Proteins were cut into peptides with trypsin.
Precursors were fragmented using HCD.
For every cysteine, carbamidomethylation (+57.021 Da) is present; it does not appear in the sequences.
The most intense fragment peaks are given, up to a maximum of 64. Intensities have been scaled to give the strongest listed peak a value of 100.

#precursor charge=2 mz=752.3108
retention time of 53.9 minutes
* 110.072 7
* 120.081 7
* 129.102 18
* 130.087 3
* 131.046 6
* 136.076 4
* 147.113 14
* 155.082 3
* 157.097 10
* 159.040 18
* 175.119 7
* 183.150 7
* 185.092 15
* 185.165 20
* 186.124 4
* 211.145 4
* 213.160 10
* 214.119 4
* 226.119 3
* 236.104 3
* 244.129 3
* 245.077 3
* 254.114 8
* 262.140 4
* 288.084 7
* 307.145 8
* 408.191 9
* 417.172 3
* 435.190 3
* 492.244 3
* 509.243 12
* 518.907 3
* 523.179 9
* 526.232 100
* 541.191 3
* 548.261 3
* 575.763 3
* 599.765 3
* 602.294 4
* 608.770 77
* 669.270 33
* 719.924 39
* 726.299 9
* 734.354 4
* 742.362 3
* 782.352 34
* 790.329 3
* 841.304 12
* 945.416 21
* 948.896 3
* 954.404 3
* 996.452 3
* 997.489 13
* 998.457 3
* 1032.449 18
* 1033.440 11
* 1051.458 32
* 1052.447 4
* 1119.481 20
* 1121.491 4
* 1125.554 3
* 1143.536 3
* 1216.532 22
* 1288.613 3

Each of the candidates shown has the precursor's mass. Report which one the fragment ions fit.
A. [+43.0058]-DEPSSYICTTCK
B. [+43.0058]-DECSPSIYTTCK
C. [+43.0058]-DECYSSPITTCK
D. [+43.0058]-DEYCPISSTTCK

Answer: A
Matches among the b and y ions: 13 for A, 8 for B, 8 for C and 8 for D.

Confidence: 99%
Peak assignments:
y1-H2O: 129.102
y1-NH3: 130.087
a1: 131.046
immonium Y: 136.076
y1: 147.113
PS-CO internal: 157.097
b1: 159.040
PS internal: 185.092
b2: 288.084
y2: 307.145
y3: 408.191
PSSY internal: 435.190
y4: 509.243
b5-H2O: 541.191
y10-H2O²⁺: 599.765
y10²⁺: 608.770
y5: 669.270
y6: 782.352
y7: 945.416
y8: 1032.449
y9: 1119.481
y10: 1216.532